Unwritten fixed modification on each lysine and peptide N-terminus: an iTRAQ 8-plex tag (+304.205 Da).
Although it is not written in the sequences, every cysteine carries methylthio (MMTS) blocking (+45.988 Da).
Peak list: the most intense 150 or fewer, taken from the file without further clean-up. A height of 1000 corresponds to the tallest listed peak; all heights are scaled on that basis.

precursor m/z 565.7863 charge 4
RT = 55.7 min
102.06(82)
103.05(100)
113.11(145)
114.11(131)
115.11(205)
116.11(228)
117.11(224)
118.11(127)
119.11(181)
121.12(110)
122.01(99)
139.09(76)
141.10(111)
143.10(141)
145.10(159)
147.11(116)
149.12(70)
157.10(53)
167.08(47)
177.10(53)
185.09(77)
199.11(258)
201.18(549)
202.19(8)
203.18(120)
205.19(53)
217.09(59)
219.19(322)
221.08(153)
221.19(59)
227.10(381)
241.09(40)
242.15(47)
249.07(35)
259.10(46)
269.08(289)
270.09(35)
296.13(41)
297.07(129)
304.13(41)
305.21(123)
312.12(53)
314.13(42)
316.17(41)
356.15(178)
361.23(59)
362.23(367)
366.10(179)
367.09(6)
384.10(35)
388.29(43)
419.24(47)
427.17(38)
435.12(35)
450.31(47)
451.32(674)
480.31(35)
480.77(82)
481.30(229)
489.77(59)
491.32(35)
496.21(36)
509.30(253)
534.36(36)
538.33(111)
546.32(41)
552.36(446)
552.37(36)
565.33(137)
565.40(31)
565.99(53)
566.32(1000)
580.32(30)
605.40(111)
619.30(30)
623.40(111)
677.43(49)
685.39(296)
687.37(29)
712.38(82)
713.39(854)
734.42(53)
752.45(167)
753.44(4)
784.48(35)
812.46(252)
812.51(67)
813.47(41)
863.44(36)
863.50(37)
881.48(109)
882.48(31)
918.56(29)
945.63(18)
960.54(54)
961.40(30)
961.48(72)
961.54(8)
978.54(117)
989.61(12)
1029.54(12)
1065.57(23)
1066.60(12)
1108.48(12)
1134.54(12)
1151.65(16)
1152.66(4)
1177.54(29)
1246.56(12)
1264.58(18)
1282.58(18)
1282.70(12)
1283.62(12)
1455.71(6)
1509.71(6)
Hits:
#1 GFGFVCFSSPEEATK: very strong, 99%
Modifications: only the fixed ones
Chemical formula: C88[13C]14H154N22[15N]2O29S2
Error: -0.2 ppm
Intensity explained: 45%
Backbone bonds with an ion: 11 of 14
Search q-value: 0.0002
Observed mass: 2259.116 Da
Matched peaks:
ion	m/z
y1 +K	451.32
y2 +T	552.37
y3 +A	623.40
y4 +E	752.45
y5 +E	881.48
y6 +P	978.54
y6(2+)	489.77
y7 +S	1065.57
b1 +G	362.23
b2 +F	509.30
b4 +GF	713.39
b5 +V	812.46
b9	1282.58
y2-18	534.36
y3-18	605.40
y4-18	734.42
y6-18	960.54
y6-18(2+)	480.77
b8-18	1177.54
b9-18	1264.58
a2	481.30
a3	538.33
a4	685.39
int. SPE	314.13
int. PEE	356.15
int. CFS	384.10
immonium E	102.06
tag reporter	113.11
tag reporter	114.11
tag reporter	115.11
tag reporter	116.11
tag reporter	117.11
tag reporter	118.11
tag reporter	119.11
tag reporter	121.12
y6-18 iso1	961.54

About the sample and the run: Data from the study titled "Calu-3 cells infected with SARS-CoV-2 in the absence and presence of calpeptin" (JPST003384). organism=Homo sapiens. Sample details: strain: Calu-3; material: cells. For digestion, trypsin was used. Instrument for these spectra: TripleTOF 5600.